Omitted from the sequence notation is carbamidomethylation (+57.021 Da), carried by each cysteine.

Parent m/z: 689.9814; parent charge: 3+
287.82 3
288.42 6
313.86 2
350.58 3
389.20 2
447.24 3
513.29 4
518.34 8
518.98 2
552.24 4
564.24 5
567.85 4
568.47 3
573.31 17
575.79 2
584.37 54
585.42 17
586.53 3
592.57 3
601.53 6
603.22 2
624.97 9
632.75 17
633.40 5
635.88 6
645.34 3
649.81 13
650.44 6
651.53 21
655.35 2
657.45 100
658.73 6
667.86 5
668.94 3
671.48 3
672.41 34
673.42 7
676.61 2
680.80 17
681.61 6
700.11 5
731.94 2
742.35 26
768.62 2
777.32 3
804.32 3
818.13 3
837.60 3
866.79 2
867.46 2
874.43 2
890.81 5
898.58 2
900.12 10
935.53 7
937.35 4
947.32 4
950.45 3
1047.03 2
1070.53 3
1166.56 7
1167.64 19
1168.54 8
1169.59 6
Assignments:
603.22,y5
867.46,y7 +S[+79.9663]P
518.34,y9++ +PA
900.12,y16++
672.41,b6
649.81,y12-H3PO4++
935.53,b9-H3PO4
635.88,b12-H3PO4++
777.32,b15-H3PO4++
898.58,b17-H3PO4++
657.45,prec-H3PO4+++
673.42,b6 iso1
Sequences that fit:
1. RLPAFSPPS[+79.9663]PAS[+79.9663]PDAELR	98%
Mods: phosphorylation on S9 and phosphorylation on S12; Monoisotopic mass: 2066.9228 Da; Backbone bonds with an ion: 5 of 17; Protein's organism: Mus musculus

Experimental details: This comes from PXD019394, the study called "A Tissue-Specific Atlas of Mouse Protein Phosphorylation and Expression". The sample comes from Mus musculus. Protease: trypsin. The measurements used LTQ Orbitrap as the mass spectrometer and CID for fragmentation. Expect fragment mass errors of up to 0.5 m/z.